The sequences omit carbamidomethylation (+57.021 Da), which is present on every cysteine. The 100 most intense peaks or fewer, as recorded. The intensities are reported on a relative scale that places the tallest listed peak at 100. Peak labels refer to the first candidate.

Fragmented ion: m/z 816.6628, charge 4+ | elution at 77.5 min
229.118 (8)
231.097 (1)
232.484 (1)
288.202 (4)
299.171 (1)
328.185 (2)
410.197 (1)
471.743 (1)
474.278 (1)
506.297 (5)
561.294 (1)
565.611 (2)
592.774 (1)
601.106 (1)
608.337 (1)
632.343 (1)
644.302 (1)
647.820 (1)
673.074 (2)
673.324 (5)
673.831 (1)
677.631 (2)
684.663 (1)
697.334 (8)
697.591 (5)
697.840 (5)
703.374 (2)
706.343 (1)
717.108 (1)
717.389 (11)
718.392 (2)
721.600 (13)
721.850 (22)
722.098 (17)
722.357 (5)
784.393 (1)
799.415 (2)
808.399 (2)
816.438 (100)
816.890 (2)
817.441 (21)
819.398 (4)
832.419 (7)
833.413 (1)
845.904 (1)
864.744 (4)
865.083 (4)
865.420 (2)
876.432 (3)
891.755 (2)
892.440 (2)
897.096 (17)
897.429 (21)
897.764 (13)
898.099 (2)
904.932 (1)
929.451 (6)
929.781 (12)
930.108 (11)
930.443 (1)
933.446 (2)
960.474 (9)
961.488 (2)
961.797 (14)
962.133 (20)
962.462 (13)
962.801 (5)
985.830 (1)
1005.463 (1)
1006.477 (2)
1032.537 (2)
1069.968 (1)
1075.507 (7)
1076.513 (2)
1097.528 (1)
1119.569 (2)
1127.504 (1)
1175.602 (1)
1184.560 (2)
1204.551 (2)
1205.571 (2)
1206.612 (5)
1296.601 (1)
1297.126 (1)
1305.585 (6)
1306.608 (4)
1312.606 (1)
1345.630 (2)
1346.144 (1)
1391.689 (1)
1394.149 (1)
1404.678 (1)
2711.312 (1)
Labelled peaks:
* 288.202 = y2 +LR
* 561.294 = y5 +SGE
* 632.343 = y6 +A
* 703.374 = y7 +A
* 832.419 = y8 +E
* 960.474 = y9 +Q
* 1097.528 = y10 +H
* 1184.560 = y11 +S
* 592.774 = y11++
* 1312.606 = y12 +Q
* 706.343 = y13++ +V
* 819.398 = y15++ +PE
* 565.611 = y16+++ +G
* 876.432 = y17++ +G
* 904.932 = y18++ +G
* 933.446 = y19++ +G
* 1005.463 = y21++ +SG
* 1069.968 = y22++ +E
* 1127.504 = y23++ +D
* 1296.601 = y26++ +PLK
* 864.744 = y26+++
* 897.096 = y27+++ +P
* 929.451 = y28+++ +P
* 961.797 = y29+++ +P
* 471.743 = y9-H2O++
* 647.820 = y12-H2O++
* 697.334 = y13-H2O++
* 697.840 = y13-H2O++ isotope
* 865.083 = y26+++ isotope
* 865.420 = y26+++ 2nd isotope
* 897.429 = y27+++ isotope
* 897.764 = y27+++ 2nd isotope
* 898.099 = y27+++ 3rd isotope
* 929.781 = y28+++ isotope
* 930.108 = y28+++ 2nd isotope
* 930.443 = y28+++ 3rd isotope
* 962.133 = y29+++ isotope
* 962.462 = y29+++ 2nd isotope
* 962.801 = y29+++ 3rd isotope
Proposed sequence: LVPAPPPPLKDESGGGGGPEVQSHQEAASGELR
Probability: 99%
PTMs: none
Elemental formula: C140H223N41O49
Monoisotopic mass: 3262.6218 Da
Mass error: +0.1 ppm
Explained intensity: 41%
Backbone bonds with an ion: 22 of 32
Protein: 7SK snRNA methylphosphate capping enzyme (Mepce, Q8K3A9)
Residues: 12-44
Species: Mus musculus
Termini: one end was not made by the enzyme
Residues whose order the peaks leave open: L1-A4, P8-K10, S13-G14, P19-E20, S29-E31, L32-R33

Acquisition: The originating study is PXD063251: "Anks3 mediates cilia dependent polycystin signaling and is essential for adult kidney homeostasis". This one is from Mus musculus. The sample: strain: Pkd1 flox/flox; Pax8rtTA; TetOCre; material: primary kidney cell culture; extract: anti-Anks3 immunoprecipitate, 75 kDa gel band. The digestion used trypsin. Note that the instrument was Q Exactive Plus.